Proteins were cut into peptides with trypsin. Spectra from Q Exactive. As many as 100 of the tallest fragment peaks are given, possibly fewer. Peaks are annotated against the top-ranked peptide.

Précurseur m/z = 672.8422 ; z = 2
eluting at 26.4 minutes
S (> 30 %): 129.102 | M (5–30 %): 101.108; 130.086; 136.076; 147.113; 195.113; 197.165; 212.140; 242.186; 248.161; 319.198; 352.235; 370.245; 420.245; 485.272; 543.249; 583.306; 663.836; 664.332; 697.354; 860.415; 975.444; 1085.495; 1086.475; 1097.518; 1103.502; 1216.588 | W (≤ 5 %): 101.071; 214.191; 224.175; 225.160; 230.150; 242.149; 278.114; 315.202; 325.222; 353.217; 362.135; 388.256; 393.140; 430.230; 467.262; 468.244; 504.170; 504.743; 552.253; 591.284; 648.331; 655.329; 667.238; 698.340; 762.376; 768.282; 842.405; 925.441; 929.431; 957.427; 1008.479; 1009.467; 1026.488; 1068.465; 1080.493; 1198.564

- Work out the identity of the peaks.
  147.113 -> y1 | 248.161 -> y2 | 319.198 -> y3 | 420.245 -> y4 | 583.306 -> y5 | 697.354 -> y6 | 860.415 -> y7 | 975.444 -> y8 | 1103.502 -> y9 | 552.253 -> y9++ | 1216.588 -> y10 | 242.186 -> b2 | 370.245 -> b3 | 485.272 -> b4 | 648.331 -> b5 | 762.376 -> b6 | 925.441 -> b7 | 1026.488 -> b8 | 1097.518 -> b9 | 1198.564 -> b10 | 129.102 -> y1-H2O | 130.086 -> y1-NH3 | 230.150 -> y2-H2O | 842.405 -> y7-H2O | 957.427 -> y8-H2O | 1085.495 -> y9-H2O | 1086.475 -> y9-NH3 | 543.249 -> y9-H2O++ | 224.175 -> b2-H2O | 225.160 -> b2-NH3 | 352.235 -> b3-H2O | 353.217 -> b3-NH3 | 467.262 -> b4-H2O | 468.244 -> b4-NH3 | 1008.479 -> b8-H2O | 1009.467 -> b8-NH3 | 504.743 -> b8-H2O++ | 1080.493 -> b9-NH3 | 101.108 -> a1 | 214.191 -> a2 | 663.836 -> parent-H2O++ | 664.332 -> parent-NH3++ | 242.149 -> internal-IQ | 278.114 -> internal-YN | 393.140 -> internal-DYN | 101.071 -> Q immonium | 136.076 -> Y immonium

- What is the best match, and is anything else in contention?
  KIQDYNYTATK
ID confidence: 0.99